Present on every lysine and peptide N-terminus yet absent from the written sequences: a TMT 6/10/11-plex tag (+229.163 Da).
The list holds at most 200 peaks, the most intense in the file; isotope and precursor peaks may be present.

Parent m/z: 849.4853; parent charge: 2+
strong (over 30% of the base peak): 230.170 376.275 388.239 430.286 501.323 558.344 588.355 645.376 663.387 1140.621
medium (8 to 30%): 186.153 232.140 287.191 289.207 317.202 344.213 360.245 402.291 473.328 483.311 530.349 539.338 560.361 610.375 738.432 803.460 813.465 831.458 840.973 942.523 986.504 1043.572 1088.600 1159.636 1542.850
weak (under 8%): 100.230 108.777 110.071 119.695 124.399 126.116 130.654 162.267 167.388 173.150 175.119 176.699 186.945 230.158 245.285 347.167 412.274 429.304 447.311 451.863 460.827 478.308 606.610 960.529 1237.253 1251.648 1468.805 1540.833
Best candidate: SLQPTGFQAYK [confident]
Elemental formula: C73[13C]8H126N16[15N]2O21 | Precursor mass error: +0.4 ppm | Share of listed intensity explained: 46% | Bonds covered: 10 of 10 | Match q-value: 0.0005 | Protein: Vacuolar protein sorting-associated protein 11 homolog (VPS11, A0A8C0MA69) | Order taken from the database: none
Fragment annotation: 126.12: tag reporter, 230.17: intact tag, 289.21: a1, 317.20: b1, 376.28: y1, 402.29: a2, 412.27: b2-H2O, 430.29: b2, 530.35: a3, 539.34: y2, 558.34: b3, 610.38: y3, 738.43: y4, 813.47: b6, 840.97: parent-NH3++, 942.52: y6, 960.53: b7, 1043.57: y7, 1088.60: b8, 1140.62: y8, 1159.64: b9, 1251.65: y9-NH3

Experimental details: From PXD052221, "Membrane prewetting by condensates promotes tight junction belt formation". The sample was taken from Canis lupus familiaris. Experimental condition: strain: MDCK-II. Proteins were subjected to digestion with trypsin. Instrument used: Orbitrap Fusion Lumos.